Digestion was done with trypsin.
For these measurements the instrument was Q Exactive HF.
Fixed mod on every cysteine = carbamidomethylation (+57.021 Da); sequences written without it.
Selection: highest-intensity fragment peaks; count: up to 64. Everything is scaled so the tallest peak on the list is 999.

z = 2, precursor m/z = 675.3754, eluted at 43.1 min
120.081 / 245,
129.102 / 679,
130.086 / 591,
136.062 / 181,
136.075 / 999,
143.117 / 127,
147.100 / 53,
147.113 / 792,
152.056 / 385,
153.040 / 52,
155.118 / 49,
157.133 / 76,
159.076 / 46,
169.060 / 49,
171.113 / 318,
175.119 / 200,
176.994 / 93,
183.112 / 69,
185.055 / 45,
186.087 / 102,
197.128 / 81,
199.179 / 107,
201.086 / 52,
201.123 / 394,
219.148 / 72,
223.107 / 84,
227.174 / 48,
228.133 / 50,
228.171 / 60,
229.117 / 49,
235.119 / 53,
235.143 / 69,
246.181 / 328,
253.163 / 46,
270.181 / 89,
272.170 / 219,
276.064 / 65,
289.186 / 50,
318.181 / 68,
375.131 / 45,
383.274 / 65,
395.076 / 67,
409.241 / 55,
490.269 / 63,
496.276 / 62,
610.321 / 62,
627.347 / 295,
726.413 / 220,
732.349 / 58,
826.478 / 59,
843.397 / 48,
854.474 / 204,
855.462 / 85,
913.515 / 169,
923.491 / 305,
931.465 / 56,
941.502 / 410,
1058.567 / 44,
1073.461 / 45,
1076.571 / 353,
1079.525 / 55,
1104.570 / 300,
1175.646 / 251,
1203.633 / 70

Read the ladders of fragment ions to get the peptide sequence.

The precursor's neutral mass is 1348.736 Da, given m/z 675.3754 and charge 2+.

y series read C-terminus first; origin at water plus a proton (19.018):
y1 147.113: +128.095 = K
y2 246.181: +99.068 = V
y3 409.241: +163.060 = Y
y4 496.276: +87.035 = S
Intact peptide (MH+) less the final y ion: 853.47 = a gap, left open

Here is the b series, read from the N-terminus and starting from a proton (1.007):
b2 227.174: +226.167 = possibly L/I + L/I
b3 383.274: +156.100 = R
b5 627.347: +244.073 = perhaps D + E, or M(+15.99) + P (order unknown)
b6 726.413: +99.066 = V
b7 854.474: +128.061 = Q
b8 941.502: +87.028 = S
b9 1104.570: +163.068 = Y
b10 1203.633: +99.063 = V
Between the last b ion and the whole peptide (MH+ - H2O): 128.10 = K

Reading, N- to C-terminus: <226.167>R<244.073>VQSYVK (unresolved stretches are given as masses).

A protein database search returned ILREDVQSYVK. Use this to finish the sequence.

IL weighs 226.168, for the gap of 226.167.
ED weighs 244.070, for the gap of 244.073.
Calculated mass 1348.735 Da; observed 1348.736 Da.

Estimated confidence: 99%
Assigned peaks: y1-H2O 129.102, y1-NH3 130.086, immonium Y 136.075, y1 147.113, a2 199.179, b2 227.174, internal VQ 228.133, y2-H2O 228.171, y2 246.181, b3 383.274, y3 409.241, y4 496.276, b5-NH3 610.321, b5 627.347, b6 726.413, a7 826.478, b7 854.474, b8-H2O 923.491, b8 941.502, a9 1076.571, b9 1104.570, a10 1175.646, b10 1203.633